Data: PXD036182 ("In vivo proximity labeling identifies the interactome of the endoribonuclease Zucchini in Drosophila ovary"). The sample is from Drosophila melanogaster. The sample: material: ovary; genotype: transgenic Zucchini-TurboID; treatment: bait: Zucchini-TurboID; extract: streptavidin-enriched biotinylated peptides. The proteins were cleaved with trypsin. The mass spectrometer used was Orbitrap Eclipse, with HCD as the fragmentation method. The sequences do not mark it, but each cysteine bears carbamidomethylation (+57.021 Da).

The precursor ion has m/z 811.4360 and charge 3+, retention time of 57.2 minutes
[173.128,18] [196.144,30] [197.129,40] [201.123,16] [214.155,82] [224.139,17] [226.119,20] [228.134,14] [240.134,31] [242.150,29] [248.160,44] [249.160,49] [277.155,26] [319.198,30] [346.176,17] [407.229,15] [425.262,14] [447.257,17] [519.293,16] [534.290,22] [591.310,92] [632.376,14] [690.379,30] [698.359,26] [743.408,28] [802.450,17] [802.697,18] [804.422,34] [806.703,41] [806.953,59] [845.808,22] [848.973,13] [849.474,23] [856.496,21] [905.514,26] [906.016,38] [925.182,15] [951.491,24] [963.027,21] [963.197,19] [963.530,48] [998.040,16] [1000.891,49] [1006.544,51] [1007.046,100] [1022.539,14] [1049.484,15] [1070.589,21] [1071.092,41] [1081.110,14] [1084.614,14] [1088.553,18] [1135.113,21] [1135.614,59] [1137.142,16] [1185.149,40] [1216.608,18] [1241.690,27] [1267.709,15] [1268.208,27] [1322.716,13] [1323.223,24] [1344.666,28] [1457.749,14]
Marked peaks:
249.160,a2+
277.155,b2+
346.176,b3-H2O+
425.262,y3+
698.359,y6+
1088.553,y9+
1135.113,y20++
1216.608,y10+
1344.666,y11+
1457.749,y12+
Candidate peptides:
- YLSIAVSQLIQQNYISADHLR | 0.90
Formula: C109H174N30O33
Precursor error: +0.1 ppm
Protein: Eukaryotic translation initiation factor 4G1, isoform B (eIF4G1, A8DZ29)
Protein positions: 1619-1639
Protein's organism: Drosophila melanogaster
Probably mixed in: QILNKYLVEKSDLLVRYTIFNVGSGAATK, charge 4, m/z 810.96; its peaks: b2+ 242.150, y2+ 248.160, y3+ 319.198, y5+ 447.257, y6+ 534.290, y7+ 591.310, y8+ 690.379, y9+ 804.422, y10+ 951.491